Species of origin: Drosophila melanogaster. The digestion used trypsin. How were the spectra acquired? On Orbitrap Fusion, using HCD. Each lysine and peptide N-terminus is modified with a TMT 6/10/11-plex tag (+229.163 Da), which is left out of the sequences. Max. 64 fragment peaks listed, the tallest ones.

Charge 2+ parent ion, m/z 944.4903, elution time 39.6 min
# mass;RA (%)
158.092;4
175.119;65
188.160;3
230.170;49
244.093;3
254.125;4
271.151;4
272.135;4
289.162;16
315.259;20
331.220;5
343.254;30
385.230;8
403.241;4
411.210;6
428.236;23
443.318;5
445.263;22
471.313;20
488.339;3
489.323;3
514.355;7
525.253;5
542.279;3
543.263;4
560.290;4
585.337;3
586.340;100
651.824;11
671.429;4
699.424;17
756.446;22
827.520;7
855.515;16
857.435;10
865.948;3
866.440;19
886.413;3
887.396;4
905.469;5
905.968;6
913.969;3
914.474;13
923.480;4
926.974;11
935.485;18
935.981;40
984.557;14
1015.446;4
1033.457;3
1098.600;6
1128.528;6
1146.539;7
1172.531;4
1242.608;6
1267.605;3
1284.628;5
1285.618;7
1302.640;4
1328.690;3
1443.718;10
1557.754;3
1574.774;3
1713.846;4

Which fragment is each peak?
586.340 b3
175.119 y1
230.170 tag ion
935.981 p-NH3++
343.254 b1
428.236 y3-NH3
756.446 b5
445.263 y3
471.313 b2
315.259 a1
935.485 p-H2O++
699.424 b4
855.515 b6
984.557 b7
651.824 y11++
857.435 b13++
1443.718 b11
1285.618 y11-NH3
827.520 a6
1098.600 b8
1284.628 y11-H2O
331.220 y2
443.318 a2
543.263 y4-NH3
158.092 y1-NH3
560.290 y4
1172.531 y10-NH3
1302.640 y11
887.396 y7-NH3
1015.446 y8-H2O
1713.846 b13
271.151 internal-NR
671.429 a4
1033.457 y8
1328.690 b10
244.093 internal-QD
886.413 y7-H2O
542.279 y4-H2O
1557.754 b12

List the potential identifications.
LQDIGVENTEDNRR
Confidence in the match: 0.99
Lower-ranked matches: none found

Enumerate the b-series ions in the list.
b1, b2, b3, b4, b5, b6, b7, b8, b10, b11, b12 and b13.